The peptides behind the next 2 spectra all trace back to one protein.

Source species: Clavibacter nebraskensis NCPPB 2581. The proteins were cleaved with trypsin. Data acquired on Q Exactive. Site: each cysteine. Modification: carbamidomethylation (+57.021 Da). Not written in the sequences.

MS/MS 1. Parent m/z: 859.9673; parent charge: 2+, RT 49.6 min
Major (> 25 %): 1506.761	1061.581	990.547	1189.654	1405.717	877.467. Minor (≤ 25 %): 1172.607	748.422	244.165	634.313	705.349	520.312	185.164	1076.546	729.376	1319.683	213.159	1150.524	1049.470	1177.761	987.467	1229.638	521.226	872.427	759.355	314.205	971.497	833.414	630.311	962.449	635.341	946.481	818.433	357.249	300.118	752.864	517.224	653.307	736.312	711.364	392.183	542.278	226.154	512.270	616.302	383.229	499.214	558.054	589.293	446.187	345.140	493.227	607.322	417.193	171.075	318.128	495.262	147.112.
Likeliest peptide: VITSEQALELDYIPK [99%]
Peaks accounted for:
- y1, 147.11
- y2, 244.17
- y3, 357.25
- y4, 520.31
- y5, 635.34
- y6, 748.42
- y7, 877.47
- y8, 990.55
- y9, 1061.58
- y10, 1189.65
- y12, 1405.72
- y13, 1506.76
- b2, 213.16
- b3, 314.21
- b7, 729.38
- b9, 971.50
- y2-H2O, 226.15
- y10-NH3, 1172.61
- b4-H2O, 383.23
- b5-H2O, 512.27
- b7-H2O, 711.36
- a2, 185.16
- int. TSE-H2O, 300.12
- int. TSE, 318.13
- int. SEQ, 345.14
- int. LDY, 392.18
- int. TSEQ, 446.19
- int. ELDY, 521.23

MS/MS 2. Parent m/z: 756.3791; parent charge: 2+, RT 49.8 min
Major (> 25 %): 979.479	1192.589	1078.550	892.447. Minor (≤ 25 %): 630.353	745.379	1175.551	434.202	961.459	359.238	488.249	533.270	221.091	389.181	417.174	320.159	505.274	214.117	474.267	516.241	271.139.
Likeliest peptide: YGVNVSFDGVDIAR [99%]
Peaks accounted for:
- y3, 359.24
- y4, 474.27
- y6, 630.35
- y7, 745.38
- y8, 892.45
- y9, 979.48
- y10, 1078.55
- y11, 1192.59
- b2, 221.09
- b3, 320.16
- b4, 434.20
- b5, 533.27
- b4-NH3, 417.17
- b5-NH3, 516.24
- a5, 505.27
- int. VN, 214.12
- int. GVN, 271.14

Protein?
Dihydrolipoyl dehydrogenase (lpdB, A0AAI8ZII5).

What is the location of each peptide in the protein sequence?
YGVNVSFDGVDIAR (70-83), VITSEQALELDYIPK (155-169).

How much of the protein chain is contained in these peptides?
Coverage = 29/457 residues = 6%.